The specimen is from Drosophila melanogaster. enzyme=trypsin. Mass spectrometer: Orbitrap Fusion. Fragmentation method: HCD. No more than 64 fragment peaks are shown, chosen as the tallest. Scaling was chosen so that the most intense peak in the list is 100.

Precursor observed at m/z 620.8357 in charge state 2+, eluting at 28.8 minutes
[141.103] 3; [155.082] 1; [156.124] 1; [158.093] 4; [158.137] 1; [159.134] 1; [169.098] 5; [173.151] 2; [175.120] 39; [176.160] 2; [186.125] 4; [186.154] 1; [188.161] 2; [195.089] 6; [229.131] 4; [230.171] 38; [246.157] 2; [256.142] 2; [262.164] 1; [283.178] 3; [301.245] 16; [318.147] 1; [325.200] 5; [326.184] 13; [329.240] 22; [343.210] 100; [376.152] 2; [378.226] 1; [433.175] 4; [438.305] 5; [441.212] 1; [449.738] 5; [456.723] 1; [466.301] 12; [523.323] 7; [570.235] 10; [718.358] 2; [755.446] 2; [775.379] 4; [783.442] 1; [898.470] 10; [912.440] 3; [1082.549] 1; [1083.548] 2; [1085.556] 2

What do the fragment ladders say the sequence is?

Charge 2+ and m/z 620.8357 put the neutral mass of the precursor at 1239.657 Da.

y ladder (C-terminus first), start = water + proton (19.018):
y1 175.120: +156.102 = R
y2 246.157: +71.037 = A
y3 343.210: +97.053 = P
y 718.358: +375.148 = a stretch of undetermined residues
y 775.379: +57.021 = G
y 912.440: +137.061 = H
Delta mass, final y ion to intact peptide (MH+): 328.22 = V with the terminal +229.16

Here is the b series, read from the N-terminus and starting from a proton (1.007):
b1 329.240: +328.233 = V with the terminal +229.16
b2 466.301: +137.061 = H
b3 523.323: +57.022 = G
b5 783.442: +260.119 = a gap that could be L/I + M(+15.99), or P + Y
b6 898.470: +115.028 = D
Step from the final b ion to the whole peptide (MH+ - H2O): 324.18 = a stretch of undetermined residues

These steps get as far as [TMT6plex]-VHG[gap 260.119]DPAR, leaving the gaps open.

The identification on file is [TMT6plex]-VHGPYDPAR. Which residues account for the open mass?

PY accounts for the 260.119 gap (calc. 260.116).
The peptide's calculated mass is 1239.656 Da.

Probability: 99%
Fragment annotation: y(1) = 175.120 | y(2) = 246.157 | y(3) = 343.210 | y(6) = 718.358 | y(7) = 775.379 | y(8) = 912.440 | y(8)++ = 456.723 | b(1) = 329.240 | b(2) = 466.301 | b(3) = 523.323 | b(5) = 783.442 | b(6) = 898.470 | b(6)++ = 449.738 | y(1)-NH3 = 158.093 | y(2)-NH3 = 229.131 | y(3)-H2O = 325.200 | y(3)-NH3 = 326.184 | y(4)-NH3 = 441.212 | a(1) = 301.245 | a(2) = 438.305 | a(5) = 755.446 | internal-PA-CO = 141.103 | internal-GP = 155.082 | internal-PA = 169.098 | internal-HG = 195.089 | internal-GPY = 318.147 | internal-PYD = 376.152 | internal-GPYD = 433.175 | intact tag = 230.171